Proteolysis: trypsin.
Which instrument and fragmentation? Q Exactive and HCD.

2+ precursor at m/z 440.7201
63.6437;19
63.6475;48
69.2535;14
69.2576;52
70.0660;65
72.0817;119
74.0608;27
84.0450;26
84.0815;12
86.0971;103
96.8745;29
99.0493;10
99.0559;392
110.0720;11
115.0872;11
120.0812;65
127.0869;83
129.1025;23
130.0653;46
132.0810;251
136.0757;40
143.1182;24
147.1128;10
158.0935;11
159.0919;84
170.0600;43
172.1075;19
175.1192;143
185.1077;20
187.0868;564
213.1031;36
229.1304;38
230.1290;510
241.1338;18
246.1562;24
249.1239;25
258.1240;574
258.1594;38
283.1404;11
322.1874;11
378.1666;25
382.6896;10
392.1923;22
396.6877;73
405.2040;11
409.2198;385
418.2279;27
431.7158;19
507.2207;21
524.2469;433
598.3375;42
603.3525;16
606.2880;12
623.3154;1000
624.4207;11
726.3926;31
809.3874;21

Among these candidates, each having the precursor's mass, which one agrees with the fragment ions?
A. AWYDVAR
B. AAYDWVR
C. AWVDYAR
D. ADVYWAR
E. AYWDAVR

AWVDYAR, choice C.

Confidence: near certain
What each peak is: 623.3154 = y5, 258.1240 = b2, 230.1290 = a2, 524.2469 = y4, 409.2198 = y3, 175.1192 = y1, 72.0817 = immonium V, 159.0919 = immonium W, 396.6877 = y6-NH3^2+, 136.0757 = immonium Y, 229.1304 = y2-NH3, 378.1666 = int(VDY), 246.1562 = y2, 392.1923 = y3-NH3, 809.3874 = y6, 507.2207 = y4-NH3, 431.7158 = p-H2O^2+, 606.2880 = y5-NH3, 158.0935 = y1-NH3, 405.2040 = y6^2+